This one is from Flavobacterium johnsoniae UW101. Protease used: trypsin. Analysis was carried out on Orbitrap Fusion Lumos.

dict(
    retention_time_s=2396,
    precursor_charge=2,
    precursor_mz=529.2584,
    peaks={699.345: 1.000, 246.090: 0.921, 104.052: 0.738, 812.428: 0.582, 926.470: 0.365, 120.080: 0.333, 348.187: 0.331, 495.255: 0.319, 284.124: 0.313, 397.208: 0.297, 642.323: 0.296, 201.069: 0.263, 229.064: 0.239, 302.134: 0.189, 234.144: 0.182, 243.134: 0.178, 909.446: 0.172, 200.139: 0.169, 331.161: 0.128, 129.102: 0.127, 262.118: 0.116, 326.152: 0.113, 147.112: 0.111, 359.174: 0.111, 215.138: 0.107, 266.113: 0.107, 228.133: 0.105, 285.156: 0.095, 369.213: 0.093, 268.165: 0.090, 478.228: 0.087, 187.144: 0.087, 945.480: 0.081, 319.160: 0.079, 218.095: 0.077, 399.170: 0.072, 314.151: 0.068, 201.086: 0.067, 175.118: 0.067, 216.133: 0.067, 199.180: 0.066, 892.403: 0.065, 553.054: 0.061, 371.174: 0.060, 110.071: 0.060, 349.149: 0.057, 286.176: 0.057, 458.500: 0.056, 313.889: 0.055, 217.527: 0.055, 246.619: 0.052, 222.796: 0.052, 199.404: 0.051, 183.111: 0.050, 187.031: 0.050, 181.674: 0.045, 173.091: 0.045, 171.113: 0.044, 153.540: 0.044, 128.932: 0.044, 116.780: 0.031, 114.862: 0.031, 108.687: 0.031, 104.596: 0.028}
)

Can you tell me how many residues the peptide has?
9 residues long.

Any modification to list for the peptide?
No reportable modification.

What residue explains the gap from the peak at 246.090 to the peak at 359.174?
Peak-to-peak difference 113.084; matches leucine or isoleucine (L/I), residue mass 113.084.

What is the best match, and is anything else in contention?
MNLGFFNSK - 99%

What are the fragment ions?
immonium M (104.052); immonium F (120.080); y1-H2O+ (129.102); y1+ (147.112); int. LG (171.113); int. NL-CO (200.139); y2-H2O+ (216.133); a2+ (218.095); int. NL (228.133); b2-NH3+ (229.064); y2+ (234.144); b2+ (246.090); int. FN (262.118); int. NLG (285.156); y3-NH3+ (331.161); y3+ (348.187); int. FNS (349.149); b3+ (359.174); b4-NH3+ (399.170); y4-NH3+ (478.228); y4+ (495.255); y5+ (642.323); y6+ (699.345); y7+ (812.428); y8-NH3+ (909.446); y8+ (926.470)

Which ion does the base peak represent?
Ion y6+ is the peak at m/z 699.345: the last 6 residues (GFFNSK), charge 1+.

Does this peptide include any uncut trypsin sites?
No, none.

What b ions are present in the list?
b2 and b3.

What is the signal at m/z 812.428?
The peak at m/z 812.428 is assigned to y7+, which represents the last 7 residues (LGFFNSK), charge 1+.